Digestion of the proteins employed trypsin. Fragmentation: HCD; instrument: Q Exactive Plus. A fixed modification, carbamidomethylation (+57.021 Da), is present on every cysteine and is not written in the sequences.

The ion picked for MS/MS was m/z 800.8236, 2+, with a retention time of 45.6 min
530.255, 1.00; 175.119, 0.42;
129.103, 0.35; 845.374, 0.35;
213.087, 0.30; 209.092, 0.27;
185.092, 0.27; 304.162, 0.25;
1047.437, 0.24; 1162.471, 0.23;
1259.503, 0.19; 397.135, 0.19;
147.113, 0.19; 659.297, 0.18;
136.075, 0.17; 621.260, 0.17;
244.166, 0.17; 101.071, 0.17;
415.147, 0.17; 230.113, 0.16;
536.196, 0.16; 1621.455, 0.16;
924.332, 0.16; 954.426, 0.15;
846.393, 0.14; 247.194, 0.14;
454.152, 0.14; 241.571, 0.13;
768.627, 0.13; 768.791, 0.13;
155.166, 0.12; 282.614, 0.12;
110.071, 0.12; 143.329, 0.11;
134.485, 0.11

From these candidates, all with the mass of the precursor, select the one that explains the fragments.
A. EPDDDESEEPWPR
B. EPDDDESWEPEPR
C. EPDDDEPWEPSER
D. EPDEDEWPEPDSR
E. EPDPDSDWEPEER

E, which is EPDPDSDWEPEER.

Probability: 0.99
Fragment matches:
m/z 530.255: y4
m/z 175.119: y1
m/z 845.374: y6
m/z 213.087: internal PD
m/z 209.092: b2-H2O
m/z 185.092: internal PD-CO
m/z 304.162: y2
m/z 1047.437: y8
m/z 1162.471: y9
m/z 1259.503: y10
m/z 659.297: y5
m/z 621.260: y10-H2O^2
m/z 415.147: internal DPDS
m/z 536.196: b5-H2O
m/z 924.332: b8-H2O